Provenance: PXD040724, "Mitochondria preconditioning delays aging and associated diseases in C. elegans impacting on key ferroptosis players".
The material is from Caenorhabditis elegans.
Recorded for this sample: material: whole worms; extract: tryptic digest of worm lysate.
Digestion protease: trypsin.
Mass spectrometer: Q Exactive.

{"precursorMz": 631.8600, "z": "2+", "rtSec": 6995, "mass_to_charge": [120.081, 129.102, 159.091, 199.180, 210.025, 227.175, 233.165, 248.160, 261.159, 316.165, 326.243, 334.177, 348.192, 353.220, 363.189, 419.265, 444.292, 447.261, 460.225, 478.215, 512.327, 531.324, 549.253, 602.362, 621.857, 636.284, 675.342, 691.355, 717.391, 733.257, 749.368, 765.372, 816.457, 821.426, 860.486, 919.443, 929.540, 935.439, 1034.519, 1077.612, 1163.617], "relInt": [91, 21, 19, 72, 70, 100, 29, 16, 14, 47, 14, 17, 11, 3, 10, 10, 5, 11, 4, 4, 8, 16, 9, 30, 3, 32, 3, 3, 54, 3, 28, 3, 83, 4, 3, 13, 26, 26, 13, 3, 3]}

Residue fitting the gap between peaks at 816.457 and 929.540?
Between the peaks lies a gap of 113.083, matching leucine or isoleucine (L/I), for which the residue mass is 113.084.

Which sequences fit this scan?
VSFIVDASGIVR, probability 99%

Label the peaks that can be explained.
| m/z | ion |
|---|---|
| 444.29 | y4+ |
| 531.32 | y5+ |
| 602.36 | y6+ |
| 717.39 | y7+ |
| 816.46 | y8+ |
| 929.54 | y9+ |
| 334.18 | b3+ |
| 447.26 | b4+ |
| 316.17 | b3-H2O+ |
| 419.27 | a4+ |
| 233.17 | FI-CO internal |
| 261.16 | FI internal |
| 348.19 | SFI internal |
| 120.08 | imm F |
Likely also present: LLVWLSADDTK (2+, m/z 630.84): b2+ 227.18, y2+ 248.16, b3+ 326.24, y3+ 363.19, y4+ 478.22, b4+ 512.33, y5+ 549.25, y6+ 636.28, y7+ 749.37, y9+ 1034.52